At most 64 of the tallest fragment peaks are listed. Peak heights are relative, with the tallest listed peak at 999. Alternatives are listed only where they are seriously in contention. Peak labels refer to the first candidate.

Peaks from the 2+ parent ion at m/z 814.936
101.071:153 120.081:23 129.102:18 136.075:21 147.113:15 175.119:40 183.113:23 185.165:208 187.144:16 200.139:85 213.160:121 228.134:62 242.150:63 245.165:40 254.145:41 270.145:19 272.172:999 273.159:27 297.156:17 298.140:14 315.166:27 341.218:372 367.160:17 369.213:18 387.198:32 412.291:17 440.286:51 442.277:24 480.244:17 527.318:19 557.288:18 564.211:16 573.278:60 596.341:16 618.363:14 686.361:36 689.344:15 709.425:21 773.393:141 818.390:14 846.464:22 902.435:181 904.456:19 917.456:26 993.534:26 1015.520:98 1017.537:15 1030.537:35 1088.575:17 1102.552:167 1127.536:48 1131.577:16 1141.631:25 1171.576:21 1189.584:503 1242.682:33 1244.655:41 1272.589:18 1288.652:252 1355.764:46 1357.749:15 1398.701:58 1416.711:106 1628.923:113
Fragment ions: 175.119 [y1 +R], 272.172 [y2 +P], 387.198 [y3 +D], 573.278 [y4 +W], 686.361 [y5 +L], 773.393 [y6 +S], 902.435 [y7 +E], 1015.520 [y8 +L], 1102.552 [y9 +S], 1189.584 [y10 +S], 1288.652 [y11 +V], 1416.711 [y12 +Q], 213.160 [b2 +VI], 341.218 [b3 +Q], 440.286 [b4 +V], 527.318 [b5 +S], 1242.682 [b11], 1171.576 [y10-H2O], 1398.701 [y12-H2O], 596.341 [b6-H2O], 709.425 [b7-H2O], 185.165 [a2], 412.291 [a4], 200.139 [QV-CO internal], 228.134 [QV internal], 242.150 [IQ internal], 297.156 [QVS-H2O internal], 315.166 [QVS internal], 101.071 [Imm-Q]
Matches: {"VIQVSSLESLWDPR": 0.99}
Formula: C73H117N19O23
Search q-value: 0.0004

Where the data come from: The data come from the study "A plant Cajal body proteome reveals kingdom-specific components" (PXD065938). Species: Nicotiana benthamiana. Experimental condition: material: leaf nuclear fractions and isolated Cajal bodies; extract: fluorescence-activated sorted nuclei and particles, crosslink reversed; method: label-free, Orbitrap Exploris 480, top20 HCD; pooled peak list. Digestion was done with trypsin. The software merged each recognised isotope cluster into one peak at charge 1.